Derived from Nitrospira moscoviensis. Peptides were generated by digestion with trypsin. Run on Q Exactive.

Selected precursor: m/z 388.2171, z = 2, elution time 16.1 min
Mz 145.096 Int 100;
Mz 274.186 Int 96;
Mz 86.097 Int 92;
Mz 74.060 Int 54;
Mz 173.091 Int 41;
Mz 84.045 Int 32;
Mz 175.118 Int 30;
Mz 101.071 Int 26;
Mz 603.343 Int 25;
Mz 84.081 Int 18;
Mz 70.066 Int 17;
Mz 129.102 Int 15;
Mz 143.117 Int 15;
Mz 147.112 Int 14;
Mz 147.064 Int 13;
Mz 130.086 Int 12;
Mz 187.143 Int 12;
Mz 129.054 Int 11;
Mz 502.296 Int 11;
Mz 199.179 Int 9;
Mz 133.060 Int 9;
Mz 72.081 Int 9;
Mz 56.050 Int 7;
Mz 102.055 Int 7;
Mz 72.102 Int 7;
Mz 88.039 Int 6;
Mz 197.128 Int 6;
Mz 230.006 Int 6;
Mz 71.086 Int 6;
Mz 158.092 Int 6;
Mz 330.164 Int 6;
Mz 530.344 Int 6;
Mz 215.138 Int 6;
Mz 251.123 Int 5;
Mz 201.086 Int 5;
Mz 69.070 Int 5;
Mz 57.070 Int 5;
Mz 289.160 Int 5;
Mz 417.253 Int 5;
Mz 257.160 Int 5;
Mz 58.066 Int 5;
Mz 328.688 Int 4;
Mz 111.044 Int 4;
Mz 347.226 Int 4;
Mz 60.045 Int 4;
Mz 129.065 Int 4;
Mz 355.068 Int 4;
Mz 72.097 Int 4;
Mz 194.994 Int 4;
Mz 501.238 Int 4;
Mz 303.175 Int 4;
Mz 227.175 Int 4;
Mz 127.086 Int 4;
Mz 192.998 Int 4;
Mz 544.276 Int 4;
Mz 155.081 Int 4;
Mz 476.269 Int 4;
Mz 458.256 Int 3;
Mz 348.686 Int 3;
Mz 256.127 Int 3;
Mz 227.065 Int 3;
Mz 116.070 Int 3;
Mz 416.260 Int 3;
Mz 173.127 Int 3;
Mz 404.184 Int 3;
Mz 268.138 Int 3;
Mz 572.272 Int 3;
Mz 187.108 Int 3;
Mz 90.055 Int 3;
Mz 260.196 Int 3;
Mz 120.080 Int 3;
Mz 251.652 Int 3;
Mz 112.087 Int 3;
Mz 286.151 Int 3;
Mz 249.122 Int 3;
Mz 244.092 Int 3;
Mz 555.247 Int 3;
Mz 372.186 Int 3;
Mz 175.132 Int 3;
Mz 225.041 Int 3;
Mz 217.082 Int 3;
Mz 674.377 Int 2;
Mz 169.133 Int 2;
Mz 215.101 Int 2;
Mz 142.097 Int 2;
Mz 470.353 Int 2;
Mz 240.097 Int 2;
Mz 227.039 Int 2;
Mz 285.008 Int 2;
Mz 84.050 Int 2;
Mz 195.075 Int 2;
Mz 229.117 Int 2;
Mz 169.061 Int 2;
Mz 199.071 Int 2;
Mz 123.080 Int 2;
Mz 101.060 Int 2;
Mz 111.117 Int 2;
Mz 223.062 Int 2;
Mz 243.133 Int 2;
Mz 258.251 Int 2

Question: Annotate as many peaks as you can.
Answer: 72.081 -> immonium V; 74.060 -> a1+; 86.097 -> immonium L/I; 88.039 -> immonium D; 112.087 -> immonium R-NH3; 145.096 -> a2+; 155.081 -> b2-H2O+; 158.092 -> y1-NH3+; 173.091 -> b2+; 175.118 -> y1+; 187.108 -> int(DV-CO); 187.143 -> int(TL-CO); 197.128 -> int(TL-H2O); 215.101 -> int(DV); 215.138 -> int(TL); 229.117 -> int(LD); 251.652 -> y4++; 256.127 -> b3-H2O+; 257.160 -> y2-NH3+; 274.186 -> y2+; 328.688 -> y6-H2O++; 330.164 -> int(TLD); 372.186 -> y3-NH3+; 502.296 -> y4+; 603.343 -> y5+; 674.377 -> y6+

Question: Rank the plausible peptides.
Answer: {"TATLDVR": 0.95}

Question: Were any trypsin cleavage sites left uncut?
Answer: None were missed.